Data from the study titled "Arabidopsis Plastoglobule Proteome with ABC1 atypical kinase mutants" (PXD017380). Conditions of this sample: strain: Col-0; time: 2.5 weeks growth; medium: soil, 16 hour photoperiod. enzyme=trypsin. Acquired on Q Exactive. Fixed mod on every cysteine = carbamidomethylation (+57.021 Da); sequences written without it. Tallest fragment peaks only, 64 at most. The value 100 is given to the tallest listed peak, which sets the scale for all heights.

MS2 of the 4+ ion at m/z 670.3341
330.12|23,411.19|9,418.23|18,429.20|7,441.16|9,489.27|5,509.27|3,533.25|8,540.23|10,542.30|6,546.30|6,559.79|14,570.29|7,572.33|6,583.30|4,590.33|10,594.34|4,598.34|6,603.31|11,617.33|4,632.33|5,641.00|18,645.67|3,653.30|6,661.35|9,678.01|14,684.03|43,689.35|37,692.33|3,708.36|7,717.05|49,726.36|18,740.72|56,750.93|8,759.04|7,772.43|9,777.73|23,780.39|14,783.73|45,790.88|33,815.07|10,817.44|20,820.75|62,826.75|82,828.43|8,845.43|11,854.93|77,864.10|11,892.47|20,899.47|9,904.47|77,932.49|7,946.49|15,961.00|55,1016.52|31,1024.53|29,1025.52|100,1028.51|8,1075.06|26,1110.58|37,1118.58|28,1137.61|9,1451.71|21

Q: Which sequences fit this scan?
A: AEEEAVEIVKEGFETAEKGVDAAEK
Match confidence: almost certain

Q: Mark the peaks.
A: [(418.23, "y_4"), (441.16, "b_4-H2O"), (509.27, "y_10++"), (533.25, "y_5"), (559.79, "y_11++"), (570.29, "y_16+++"), (603.31, "y_17+++"), (632.33, "y_6"), (641.00, "y_18+++"), (684.03, "y_19+++"), (689.35, "y_7"), (717.05, "y_20+++"), (726.36, "y_14++"), (740.72, "y_21+++"), (783.73, "y_22+++"), (790.88, "y_15++"), (817.44, "y_8"), (826.75, "y_23+++"), (854.93, "y_16++"), (904.47, "y_17++"), (946.49, "y_9"), (961.00, "y_18++"), (1016.52, "y_19-H2O++"), (1025.52, "y_19++"), (1075.06, "y_20++"), (1110.58, "y_21++"), (1118.58, "y_11"), (1451.71, "y_14")]

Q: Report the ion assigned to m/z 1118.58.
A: The ion at m/z 1118.58 is y_11, corresponding to the last 11 residues (TAEKGVDAAEK), charge 1+.

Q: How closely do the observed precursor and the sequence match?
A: The m/z should be 670.3315 in theory, so the error is +3.8 ppm.

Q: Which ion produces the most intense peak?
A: m/z 1025.52, ion y_19++, the last 19 residues (EIVKEGFETAEKGVDAAEK), charge 2+.